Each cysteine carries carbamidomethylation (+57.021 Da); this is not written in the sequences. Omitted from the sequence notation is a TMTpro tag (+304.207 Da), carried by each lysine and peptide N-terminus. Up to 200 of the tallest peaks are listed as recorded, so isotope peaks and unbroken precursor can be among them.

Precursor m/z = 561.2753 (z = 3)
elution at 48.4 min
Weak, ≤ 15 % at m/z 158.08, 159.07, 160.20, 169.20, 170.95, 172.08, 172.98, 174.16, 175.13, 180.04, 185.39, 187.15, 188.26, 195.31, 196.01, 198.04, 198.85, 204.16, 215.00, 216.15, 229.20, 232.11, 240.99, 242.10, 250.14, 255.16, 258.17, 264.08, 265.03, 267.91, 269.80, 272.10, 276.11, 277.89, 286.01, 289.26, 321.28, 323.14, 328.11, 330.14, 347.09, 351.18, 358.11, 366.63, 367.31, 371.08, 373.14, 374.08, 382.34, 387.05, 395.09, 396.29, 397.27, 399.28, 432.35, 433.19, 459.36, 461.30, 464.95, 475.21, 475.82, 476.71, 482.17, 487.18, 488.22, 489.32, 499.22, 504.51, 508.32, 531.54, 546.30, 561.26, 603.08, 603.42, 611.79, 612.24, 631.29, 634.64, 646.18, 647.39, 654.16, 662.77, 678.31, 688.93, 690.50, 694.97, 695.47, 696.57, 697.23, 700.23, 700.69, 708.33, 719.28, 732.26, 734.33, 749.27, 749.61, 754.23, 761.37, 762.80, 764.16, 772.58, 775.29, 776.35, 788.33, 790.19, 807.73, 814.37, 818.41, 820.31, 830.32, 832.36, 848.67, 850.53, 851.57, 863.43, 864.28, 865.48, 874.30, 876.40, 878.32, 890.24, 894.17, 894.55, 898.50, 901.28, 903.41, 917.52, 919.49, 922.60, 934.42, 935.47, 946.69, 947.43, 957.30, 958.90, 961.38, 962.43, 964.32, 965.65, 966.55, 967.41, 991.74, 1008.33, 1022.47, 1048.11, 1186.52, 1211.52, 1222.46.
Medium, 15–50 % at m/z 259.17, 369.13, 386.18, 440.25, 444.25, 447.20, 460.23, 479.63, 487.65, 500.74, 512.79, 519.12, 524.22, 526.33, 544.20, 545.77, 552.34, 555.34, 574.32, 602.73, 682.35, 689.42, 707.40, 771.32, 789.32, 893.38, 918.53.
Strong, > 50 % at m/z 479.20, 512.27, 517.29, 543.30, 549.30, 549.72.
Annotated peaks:
175.13,y1+
460.23,y4+
574.32,y5+
631.29,y6+
789.32,y8+
395.09,y8++
488.22,y9++
707.40,b4+
893.38,b5+
526.33,b7++
612.24,b9++
459.36,b2-H2O+
689.42,b4-H2O+
517.29,b7-H2O++
545.77,y10++ or b8-H2O++
603.08,b9-H2O++ or y11++
461.30,y4+ iso1
690.50,b4-H2O+ iso1
708.33,b4+ iso1
790.19,y8+ iso1
Candidates, best first:
1) ATDDWGTGNPTSR (99%)
Chemical formula: C64[13C]7H109N19[15N]2O26
Monoisotopic mass: 1680.8028 Da
Bonds covered: 6 of 12
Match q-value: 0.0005
Source protein: Bifunctional protein (KY5_1314c, A0A291Q3Z8)
Position in protein: 248-260
Organism: Streptomyces formicae
Precursor neutral mass: 1680.804 Da
Residues whose order the peaks leave open: A1-D4, G6-T7, P10-S12

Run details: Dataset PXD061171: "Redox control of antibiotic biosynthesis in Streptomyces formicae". Species: Streptomyces formicae. Conditions of this sample: material: whole-cell biomass; medium: SFM agar; time: 5 days growth. Protease: trypsin. Instrument: Orbitrap Eclipse (fragmentation by CID). Fragment m/z values are accurate only to about 0.5.